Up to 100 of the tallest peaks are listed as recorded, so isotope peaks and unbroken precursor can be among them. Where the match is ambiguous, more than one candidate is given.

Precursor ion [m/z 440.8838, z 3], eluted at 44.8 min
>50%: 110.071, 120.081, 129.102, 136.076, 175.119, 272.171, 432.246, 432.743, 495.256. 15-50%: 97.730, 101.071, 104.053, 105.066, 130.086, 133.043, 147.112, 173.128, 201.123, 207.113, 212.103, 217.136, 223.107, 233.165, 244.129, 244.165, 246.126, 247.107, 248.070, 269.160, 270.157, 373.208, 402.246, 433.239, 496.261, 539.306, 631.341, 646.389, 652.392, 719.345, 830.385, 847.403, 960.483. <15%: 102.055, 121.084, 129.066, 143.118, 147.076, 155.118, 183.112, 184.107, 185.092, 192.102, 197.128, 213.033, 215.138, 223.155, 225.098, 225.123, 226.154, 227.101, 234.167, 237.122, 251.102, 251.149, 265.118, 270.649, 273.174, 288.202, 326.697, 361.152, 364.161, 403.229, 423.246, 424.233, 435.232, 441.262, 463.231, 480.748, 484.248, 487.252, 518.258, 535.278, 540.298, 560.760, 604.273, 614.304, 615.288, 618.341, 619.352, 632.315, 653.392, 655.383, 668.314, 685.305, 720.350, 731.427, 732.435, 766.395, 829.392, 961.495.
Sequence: LSC[Carbamidomethyl]LQSHPEHI (99%)
Modified residues: carbamidomethylation on C3
Error: +0.3 ppm
Share of listed intensity explained: 25%
Species: Mus musculus
Precursor neutral mass: 1319.630 Da
Residues whose order the peaks leave open: P8-E9, H10-I11
Peak identities: 101.07 -> Q immonium, 102.06 -> E immonium, 110.07 -> H immonium, 133.04 -> C(cam) immonium, 173.13 -> a2, 183.11 -> b2-18, 201.12 -> b2, 251.15 -> y2-18, 269.16 -> y2, 361.15 -> b3, 364.16 -> internal HPE, 480.75 -> y8^2, 495.26 -> y4, 496.26 -> y4 M+1, 560.76 -> y9^2, 604.27 -> y10^2, 614.30 -> y5-18, 632.32 -> y5, 719.35 -> y6, 720.35 -> y6 M+1, 829.39 -> y7-18, 830.39 -> y7-17, 847.40 -> y7, 960.48 -> y8

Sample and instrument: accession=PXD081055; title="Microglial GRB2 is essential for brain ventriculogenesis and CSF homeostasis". Sample species: Mus musculus. Experimental condition: material: whole brain; genotype: wild type (Grb2 fl/fl control). Protease for the digest: trypsin. Spectra were recorded on Q Exactive Plus using HCD fragmentation.